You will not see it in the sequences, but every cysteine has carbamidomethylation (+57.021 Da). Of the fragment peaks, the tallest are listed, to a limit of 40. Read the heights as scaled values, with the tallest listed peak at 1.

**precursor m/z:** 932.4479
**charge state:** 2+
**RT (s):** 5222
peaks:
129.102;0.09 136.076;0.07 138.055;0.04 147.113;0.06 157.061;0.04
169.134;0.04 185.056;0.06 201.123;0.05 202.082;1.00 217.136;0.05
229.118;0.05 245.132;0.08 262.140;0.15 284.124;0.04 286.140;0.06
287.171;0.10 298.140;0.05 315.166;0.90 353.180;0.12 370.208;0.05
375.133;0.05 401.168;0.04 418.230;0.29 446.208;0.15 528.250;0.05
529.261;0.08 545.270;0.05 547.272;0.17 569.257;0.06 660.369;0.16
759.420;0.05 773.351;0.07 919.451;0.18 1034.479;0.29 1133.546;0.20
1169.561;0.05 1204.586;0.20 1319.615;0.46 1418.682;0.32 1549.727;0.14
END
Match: SNLMVDAVDCVLEGVDK, firm, 99%
Calculated mass: 1862.8754 Da
Precursor error: +3.1 ppm
Cleavages seen: 13 of 16
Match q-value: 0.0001
Protein's organism: Dreissena polymorpha
Neutral mass: 1862.881 Da
Assigned peaks: [(129.102, "y1-H2O"), (147.113, "y1"), (185.056, "b2-NH3"), (202.082, "b2"), (217.136, "internal LM-CO"), (245.132, "internal LM"), (262.140, "y2"), (286.140, "internal VDA"), (287.171, "a3"), (298.140, "b3-NH3"), (315.166, "b3"), (375.133, "internal VDC"), (401.168, "internal DAVD"), (418.230, "y4"), (446.208, "b4"), (528.250, "b5-NH3"), (529.261, "y5-H2O"), (545.270, "b5"), (547.272, "y5"), (759.420, "y7"), (919.451, "y8"), (1034.479, "y9"), (1133.546, "y10"), (1204.586, "y11"), (1319.615, "y12"), (1418.682, "y13"), (1549.727, "y14")]

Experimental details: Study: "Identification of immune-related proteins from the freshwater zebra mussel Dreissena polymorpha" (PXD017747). Sample source (organism): Dreissena polymorpha. enzyme=trypsin. The mass spectrometer was Q Exactive HF.